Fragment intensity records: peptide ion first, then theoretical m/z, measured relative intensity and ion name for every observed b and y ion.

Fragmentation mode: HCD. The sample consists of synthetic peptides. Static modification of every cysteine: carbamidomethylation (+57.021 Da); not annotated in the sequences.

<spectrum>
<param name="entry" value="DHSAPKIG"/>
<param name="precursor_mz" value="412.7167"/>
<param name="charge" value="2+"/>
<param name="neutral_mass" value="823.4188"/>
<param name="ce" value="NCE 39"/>
<mz>572.340 414.271 411.162 340.125 253.093 189.123</mz>
<intensity>8.5 17.3 23.3 39.6 100.0 31.2</intensity>
<ann>"y6" "y4" "b4" "b3" "b2" "y2"</ann>
</spectrum>

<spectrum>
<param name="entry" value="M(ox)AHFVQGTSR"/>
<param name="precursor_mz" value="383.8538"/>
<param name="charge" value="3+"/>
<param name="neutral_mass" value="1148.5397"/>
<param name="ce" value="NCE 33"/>
<mz>794.416 787.356 647.347 602.276 548.279 503.207 466.241 420.220 363.199 356.139 301.641 262.151 252.107 210.614 182.103 175.119</mz>
<intensity>4.2 0.7 3.3 11.5 32.0 22.7 2.3 100.0 14.9 27.7 0.6 24.8 0.8 0.6 1.9 22.0</intensity>
<ann>"y7" "b7" "y6" "b5" "y5" "b4" "y8^2+" "y4" "y3" "b3" "b5^2+" "y2" "b4^2+" "y4^2+" "y3^2+" "y1"</ann>
</spectrum>

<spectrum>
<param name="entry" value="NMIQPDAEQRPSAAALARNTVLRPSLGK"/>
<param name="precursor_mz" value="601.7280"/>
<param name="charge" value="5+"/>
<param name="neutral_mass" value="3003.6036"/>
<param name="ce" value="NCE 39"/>
<mz>1084.647 911.536 840.133 819.494 807.782 783.976 769.440 745.761 712.938 702.747 660.060 584.286 501.303 359.175 317.218 246.091 204.134 159.113 147.113</mz>
<intensity>12.0 41.7 77.2 12.1 99.2 14.1 100.0 26.5 8.8 43.0 34.8 16.8 18.3 44.8 10.6 99.9 41.7 25.8 70.5</intensity>
<ann>"y10" "y18^2+" "y24^3+" "y16^2+" "y23^3+" "y15^2+" "y22^3+" "y21^3+" "y13^2+" "y20^3+" "y19^3+" "b5" "y5" "b3" "y3" "b2" "y2" "y3^2+" "y1"</ann>
</spectrum>

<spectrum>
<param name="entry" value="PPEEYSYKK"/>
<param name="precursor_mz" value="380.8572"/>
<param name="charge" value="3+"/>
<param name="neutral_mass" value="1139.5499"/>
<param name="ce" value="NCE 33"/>
<mz>946.452 817.409 703.293 688.366 616.261 525.303 522.256 453.198 438.271 344.687 324.155 275.208 263.155 219.639 195.113 147.113</mz>
<intensity>33.4 30.3 3.8 18.9 18.1 53.5 33.8 100.0 30.4 5.8 30.7 58.6 11.6 4.9 13.5 60.8</intensity>
<ann>"y7" "y6" "b6" "y5" "b5" "y4" "y8^2+" "b4" "y3" "y5^2+" "b3" "y2" "y4^2+" "y3^2+" "b2" "y1"</ann>
</spectrum>

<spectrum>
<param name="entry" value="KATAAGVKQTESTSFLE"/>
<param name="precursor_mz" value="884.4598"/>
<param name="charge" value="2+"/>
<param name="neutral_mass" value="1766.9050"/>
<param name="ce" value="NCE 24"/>
<mz>1360.707 1325.658 1273.675 1172.627 1169.568 1085.595 956.552 855.505 820.412 810.933 754.391 727.446 683.325 680.857 663.333 637.341 599.351 596.293 586.817 495.245 443.261 408.213 372.224 301.187 261.145 200.139 148.060</mz>
<intensity>4.0 3.5 3.9 6.0 6.9 9.9 4.2 5.6 2.9 100.0 66.9 3.2 3.9 16.3 2.9 4.9 22.8 2.5 2.7 6.2 10.8 6.1 7.0 3.9 11.7 4.0 3.4</intensity>
<ann>"b14" "y12" "b13" "b12" "y10" "b11" "b10" "b9" "y16^2+" "b16^2+" "b15^2+" "b8" "y6" "b14^2+" "y12^2+" "b13^2+" "b7" "y5" "b12^2+" "y4" "b5" "y3" "b4" "b3" "y2" "b2" "y1"</ann>
</spectrum>

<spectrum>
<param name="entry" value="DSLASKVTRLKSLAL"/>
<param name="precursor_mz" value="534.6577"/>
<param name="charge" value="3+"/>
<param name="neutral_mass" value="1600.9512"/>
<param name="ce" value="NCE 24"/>
<mz>735.936 700.453 643.911 608.393 600.359 564.877 536.311 500.829 387.187 316.150 203.139 203.066 132.102</mz>
<intensity>39.3 50.7 100.0 40.9 4.4 8.4 4.5 6.0 6.4 9.4 10.2 16.9 25.9</intensity>
<ann>"b14^2+" "y13^2+" "y12^2+" "y11^2+" "b11^2+" "y10^2+" "b10^2+" "y9^2+" "b4" "b3" "y2" "b2" "y1"</ann>
</spectrum>

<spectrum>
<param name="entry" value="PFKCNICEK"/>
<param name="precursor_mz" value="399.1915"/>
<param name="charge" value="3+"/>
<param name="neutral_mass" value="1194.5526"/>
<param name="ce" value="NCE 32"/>
<mz>951.439 920.412 823.344 760.381 663.313 647.297 549.757 549.270 533.254 525.231 476.223 460.710 436.186 412.175 380.694 373.223 324.152 276.155 275.139 267.131 245.128 218.597 187.115 147.113</mz>
<intensity>4.3 0.6 55.3 2.3 18.0 9.6 15.7 24.7 21.7 0.4 30.5 0.9 100.0 1.7 2.9 6.0 3.2 12.6 1.5 3.3 12.1 0.9 0.6 27.1</intensity>
<ann>"y7" "b7" "y6" "b6" "y5" "b5" "y8^2+" "y4" "b4" "b8^2+" "y7^2+" "b7^2+" "y3" "y6^2+" "b6^2+" "b3" "b5^2+" "y2" "y4^2+" "b4^2+" "b2" "y3^2+" "b3^2+" "y1"</ann>
</spectrum>

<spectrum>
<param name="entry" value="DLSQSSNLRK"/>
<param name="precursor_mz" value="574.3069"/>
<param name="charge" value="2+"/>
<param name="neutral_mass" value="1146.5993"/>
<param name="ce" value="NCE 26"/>
<mz>1001.501 919.496 845.400 832.464 704.405 618.273 617.373 531.241 530.341 516.793 501.254 460.251 444.209 416.735 416.298 352.706 316.150 303.214 229.118 147.113</mz>
<intensity>4.2 29.0 0.9 14.6 38.7 0.3 15.9 3.9 4.5 41.7 1.6 100.0 2.9 12.9 2.6 0.8 8.7 4.5 28.2 4.4</intensity>
<ann>"b9" "y8" "b8" "y7" "y6" "b6" "y5" "b5" "y4" "y9^2+" "b9^2+" "y8^2+" "b4" "y7^2+" "y3" "y6^2+" "b3" "y2" "b2" "y1"</ann>
</spectrum>

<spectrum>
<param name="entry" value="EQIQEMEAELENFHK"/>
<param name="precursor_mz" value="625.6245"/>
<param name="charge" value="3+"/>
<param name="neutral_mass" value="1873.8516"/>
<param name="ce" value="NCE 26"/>
<mz>1376.615 1247.573 1116.532 1088.456 987.489 916.452 888.377 873.412 864.880 809.383 787.410 759.334 752.840 688.811 674.326 628.294 624.290 558.770 545.283 499.251 494.248 458.730 431.240 394.208 371.193 284.172 258.108 147.113</mz>
<intensity>10.3 10.9 17.1 1.3 34.9 29.9 3.8 1.6 2.1 81.2 38.3 3.7 100.0 83.0 34.6 7.0 45.9 17.8 17.4 1.3 16.1 5.0 5.4 10.3 18.2 10.7 52.8 10.3</intensity>
<ann>"y11" "y10" "y9" "b9" "y8" "y7" "b7" "y14^2+" "b14^2+" "y13^2+" "y6" "b6" "y12^2+" "y11^2+" "y5" "b5" "y10^2+" "y9^2+" "y4" "b4" "y8^2+" "y7^2+" "y3" "y6^2+" "b3" "y2" "b2" "y1"</ann>
</spectrum>